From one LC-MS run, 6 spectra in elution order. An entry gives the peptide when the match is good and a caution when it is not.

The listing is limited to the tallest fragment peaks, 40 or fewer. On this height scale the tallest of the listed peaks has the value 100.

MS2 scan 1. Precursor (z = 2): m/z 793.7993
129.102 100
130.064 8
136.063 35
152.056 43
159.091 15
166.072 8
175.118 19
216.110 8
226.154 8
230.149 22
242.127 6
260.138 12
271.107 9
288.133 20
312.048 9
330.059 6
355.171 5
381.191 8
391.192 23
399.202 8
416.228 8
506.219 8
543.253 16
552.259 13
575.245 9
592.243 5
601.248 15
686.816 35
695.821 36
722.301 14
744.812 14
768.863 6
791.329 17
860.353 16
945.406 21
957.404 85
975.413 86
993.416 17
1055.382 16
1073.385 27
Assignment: WTKPSS(+79.97)FS(+79.97)DSER, low, 55%; or WTKPS(+79.97)SFS(+79.97)DSER, low, 40%
These differ only in where the modification sits.
Protein's organism: Homo sapiens; Precursor neutral mass: 1585.584 Da
Interpreted peaks (top candidate):
mz,ion
159.09,imm. W
175.12,y1
260.14,a2
288.13,b2
391.19,y3
399.20,b3-NH3
416.23,b3
506.22,y4
575.25,y5-H3PO4
601.25,y10-H3PO4^2
722.30,y6-H3PO4
744.81,p-H3PO4^2
1073.39,y9-H3PO4

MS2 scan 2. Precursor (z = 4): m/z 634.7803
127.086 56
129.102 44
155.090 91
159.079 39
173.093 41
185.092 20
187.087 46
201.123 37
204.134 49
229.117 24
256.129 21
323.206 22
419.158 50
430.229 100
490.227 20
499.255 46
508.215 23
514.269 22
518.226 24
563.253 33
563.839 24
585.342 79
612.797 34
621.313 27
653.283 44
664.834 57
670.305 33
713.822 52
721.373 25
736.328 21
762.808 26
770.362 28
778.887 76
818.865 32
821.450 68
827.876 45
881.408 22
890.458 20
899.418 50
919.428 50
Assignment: GPTTGEGALDLSDVHS(+79.97)PPKS(+79.97)PEGK, high, 90%
Molecular formula: C101H164N28O44P2; Calculated monoisotopic mass: 2535.0931 Da; Backbone bonds with an ion: 6 of 23; Protein's organism: Homo sapiens; Precursor neutral mass: 2535.092 Da; Residues the ladder does not order: G1-T3, T4-D10, S12-S16, P17-S20, P21-E22, G23-K24
Interpreted peaks:
mz,ion
127.09,a2
129.10,y1-H2O
201.12,LS internal
204.13,y2
229.12,LD internal
256.13,b3
323.21,PPK internal
430.23,y4
499.26,y5-H3PO4
563.25,y10-H3PO4^2
612.80,y11-H3PO4^2
653.28,b8-H2O
670.31,y12-H3PO4^2
713.82,y13-H3PO4^2
762.81,y13^2
770.36,y14-H3PO4^2
821.45,y8-H3PO4
827.88,y15-H3PO4^2
899.42,b10
919.43,y8

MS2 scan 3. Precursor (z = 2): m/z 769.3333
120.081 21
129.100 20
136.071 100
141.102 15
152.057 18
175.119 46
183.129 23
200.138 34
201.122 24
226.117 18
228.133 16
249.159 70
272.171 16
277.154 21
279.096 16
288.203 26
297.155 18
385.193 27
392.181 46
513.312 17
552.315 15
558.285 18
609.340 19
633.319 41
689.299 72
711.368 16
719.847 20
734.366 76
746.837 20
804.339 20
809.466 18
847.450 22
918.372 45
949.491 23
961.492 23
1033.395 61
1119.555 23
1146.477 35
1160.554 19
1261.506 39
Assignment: LYDLDNDGY(+79.97)ITR, very high, 99%
Molecular formula: C64H97N16O26P; Calculated monoisotopic mass: 1536.6498 Da; Backbone bonds with an ion: 6 of 11; Protein's organism: Homo sapiens; Precursor neutral mass: 1536.652 Da; Residues the ladder does not order: L1-Y2, N6-D7, G8-T11
Interpreted peaks:
mz,ion
175.12,y1
249.16,a2
277.15,b2
392.18,b3
689.30,y5
918.37,y7
1033.40,y8
1146.48,y9
1261.51,y10

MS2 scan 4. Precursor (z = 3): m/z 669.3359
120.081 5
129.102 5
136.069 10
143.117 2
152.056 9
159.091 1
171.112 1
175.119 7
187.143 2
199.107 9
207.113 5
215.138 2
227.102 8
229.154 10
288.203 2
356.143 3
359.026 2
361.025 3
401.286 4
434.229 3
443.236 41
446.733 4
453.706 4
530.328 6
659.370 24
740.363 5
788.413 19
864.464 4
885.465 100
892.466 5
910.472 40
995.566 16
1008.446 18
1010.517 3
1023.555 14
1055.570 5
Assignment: ASS(+79.97)RLENLGIPEEELLR, low, 55%; or AS(+79.97)SRLENLGIPEEELLR, low, 45%
These differ only in where the modification sits.
Protein's organism: Homo sapiens; Precursor neutral mass: 2004.986 Da
Interpreted peaks (top candidate):
mz,ion
143.12,LG-CO internal
171.11,LG internal
175.12,y1
199.11,PE-CO internal
227.10,PE internal
288.20,y2
356.14,PEE internal
401.29,y3
434.23,y7-H2O^2
443.24,y7^2
530.33,y4
659.37,y5
740.36,b7-H3PO4
788.41,y6
885.47,y7
910.47,b9-H3PO4
1008.45,b9
1023.56,b10-H3PO4
1055.57,y9

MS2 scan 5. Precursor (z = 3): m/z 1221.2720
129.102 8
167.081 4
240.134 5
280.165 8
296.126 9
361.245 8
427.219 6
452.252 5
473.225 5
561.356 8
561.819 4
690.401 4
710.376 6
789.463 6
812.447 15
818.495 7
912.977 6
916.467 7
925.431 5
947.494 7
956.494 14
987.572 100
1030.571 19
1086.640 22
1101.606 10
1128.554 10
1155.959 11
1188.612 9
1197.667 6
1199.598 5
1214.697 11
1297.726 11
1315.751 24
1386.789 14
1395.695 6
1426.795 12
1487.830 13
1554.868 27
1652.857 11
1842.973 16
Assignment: TAS(+79.97)PLPLRPDAPVEKS(+79.97)PEETATQVPSLESLTLK, moderate, 65%; or T(+79.97)ASPLPLRPDAPVEKS(+79.97)PEETATQVPSLESLTLK, very low, 35%
These differ only in where the modification sits.
Protein's organism: Homo sapiens; Precursor neutral mass: 3660.794 Da
Interpreted peaks (top candidate):
mz,ion
129.10,y1-H2O
361.25,y3
427.22,PSLE internal
452.25,b5-H3PO4
561.36,y5
690.40,y6
818.50,b8-H3PO4
912.98,y17-H2O^2
916.47,b8
956.49,y18-H3PO4^2
987.57,y9
1030.57,b10-H3PO4
1086.64,y10
1101.61,b11-H3PO4
1128.55,b10
1188.61,p-H3PO4^3
1197.67,y11-NH3
1199.60,b11
1214.70,y11
1297.73,b13-H3PO4
1315.75,y12
1386.79,y13
1395.70,b13
1426.80,b14-H3PO4
1487.83,y14
1554.87,b15-H3PO4
1652.86,b15
1842.97,y17

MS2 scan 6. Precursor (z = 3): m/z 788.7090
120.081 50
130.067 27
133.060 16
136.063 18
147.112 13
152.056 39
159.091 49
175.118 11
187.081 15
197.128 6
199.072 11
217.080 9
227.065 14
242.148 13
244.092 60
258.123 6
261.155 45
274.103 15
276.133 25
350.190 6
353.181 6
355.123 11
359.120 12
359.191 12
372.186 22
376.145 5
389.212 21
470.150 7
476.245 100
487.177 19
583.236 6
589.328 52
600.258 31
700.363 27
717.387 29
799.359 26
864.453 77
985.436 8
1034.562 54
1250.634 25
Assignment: DQDQLQAWESEGLFQISQNK, very high, 99%
Molecular formula: C102H154N28O37; Calculated monoisotopic mass: 2363.1030 Da; Backbone bonds with an ion: 15 of 19; Protein's organism: Homo sapiens; Precursor neutral mass: 2363.105 Da; Residues the ladder does not order: D1-Q2, Q6-A7, S10-E11, G12-L13
Interpreted peaks:
mz,ion
120.08,imm. F
147.11,y1
159.09,imm. W
199.07,ES-H2O internal
217.08,ES internal
227.07,b2-NH3
242.15,QL internal
244.09,b2
258.12,AW internal
261.16,y2
274.10,SEG internal
276.13,FQ internal
350.19,y6-H2O^2
359.12,b3
372.19,y3-NH3
389.21,y3
470.15,b4-NH3
476.25,y4
487.18,b4
583.24,b5-NH3
589.33,y5
600.26,b5
700.36,y6-NH3
717.39,y6
799.36,b7
864.45,y7
985.44,b8
1034.56,y9
1250.63,y11

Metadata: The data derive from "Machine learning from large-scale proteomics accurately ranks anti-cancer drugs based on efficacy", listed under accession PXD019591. Sample source (organism): Homo sapiens. Experimental condition: material: cancer cell line. The proteins were cleaved with trypsin. Acquisition instrument: Q Exactive Plus.